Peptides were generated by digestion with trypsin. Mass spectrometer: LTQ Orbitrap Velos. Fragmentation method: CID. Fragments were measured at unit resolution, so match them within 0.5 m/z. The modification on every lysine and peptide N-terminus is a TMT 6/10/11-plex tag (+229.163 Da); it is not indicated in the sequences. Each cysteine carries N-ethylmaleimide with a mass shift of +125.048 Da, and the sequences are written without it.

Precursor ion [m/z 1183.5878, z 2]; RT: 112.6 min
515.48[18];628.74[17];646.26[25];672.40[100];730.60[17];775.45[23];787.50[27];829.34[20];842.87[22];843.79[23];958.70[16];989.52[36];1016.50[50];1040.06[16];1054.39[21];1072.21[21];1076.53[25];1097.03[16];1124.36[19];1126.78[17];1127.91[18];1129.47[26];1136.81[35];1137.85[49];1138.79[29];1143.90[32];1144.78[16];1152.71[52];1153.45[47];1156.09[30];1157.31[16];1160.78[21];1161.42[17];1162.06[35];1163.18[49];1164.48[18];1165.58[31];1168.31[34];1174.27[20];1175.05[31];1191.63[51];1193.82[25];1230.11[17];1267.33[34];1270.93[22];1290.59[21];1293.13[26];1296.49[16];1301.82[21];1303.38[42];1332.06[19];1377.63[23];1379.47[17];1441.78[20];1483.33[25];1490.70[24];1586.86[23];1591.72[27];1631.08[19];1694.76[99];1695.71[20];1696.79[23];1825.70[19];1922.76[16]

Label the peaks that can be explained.
672.40	y6
1290.59	y11
1377.63	y12 +S
1490.70	y13 +L
1591.72	y14 +T
646.26	b4
775.45	b5 +E
989.52	b7 +TL
1076.53	b8 +S
1191.63	b9 +D
1694.76	b13
1825.70	b14 +M
787.50	y7 or y14-H2O++
1922.76	y17 or b15
1175.05	parent-H2O++
1695.71	b13 13C

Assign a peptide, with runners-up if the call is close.
LTAMETLSDMQEDMPLGVR - 99%

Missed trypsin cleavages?
None present.

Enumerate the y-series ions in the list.
y6, y11, y12, y13 and y14.

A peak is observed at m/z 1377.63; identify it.
That peak, m/z 1377.63, is y12: the last 12 residues (SDMQEDMPLGVR), charge 1+.

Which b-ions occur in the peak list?
b4, b5, b7, b8, b9, b13 and b14.